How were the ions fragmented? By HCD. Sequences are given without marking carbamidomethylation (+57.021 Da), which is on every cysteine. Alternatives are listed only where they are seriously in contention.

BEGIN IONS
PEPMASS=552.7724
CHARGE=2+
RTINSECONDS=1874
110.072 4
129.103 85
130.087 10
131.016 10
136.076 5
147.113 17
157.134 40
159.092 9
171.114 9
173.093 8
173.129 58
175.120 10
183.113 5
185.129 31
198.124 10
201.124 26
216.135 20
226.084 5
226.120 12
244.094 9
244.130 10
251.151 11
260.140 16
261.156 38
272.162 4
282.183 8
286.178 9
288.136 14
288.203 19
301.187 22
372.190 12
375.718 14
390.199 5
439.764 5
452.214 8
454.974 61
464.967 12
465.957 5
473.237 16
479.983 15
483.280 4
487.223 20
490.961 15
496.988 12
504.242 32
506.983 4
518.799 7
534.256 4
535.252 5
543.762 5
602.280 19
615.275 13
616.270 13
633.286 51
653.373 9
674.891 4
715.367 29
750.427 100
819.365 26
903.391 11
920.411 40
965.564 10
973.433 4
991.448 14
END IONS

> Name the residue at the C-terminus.
Lysine, K.

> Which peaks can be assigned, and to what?
129.103,y1-H2O
130.087,y1-NH3
147.113,y1
157.134,a2
159.092,Imm-W
185.129,b2
244.130,y2-NH3
261.156,y2
286.178,b3
372.190,y3-H2O
390.199,y3
504.242,y4
543.762,p-H2O²⁺
615.275,y5-H2O
633.286,y5
819.365,y6
903.391,y7-NH3
920.411,y7
973.433,y8-H2O
991.448,y8

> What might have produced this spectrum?
LATWENENK (prob. 99%)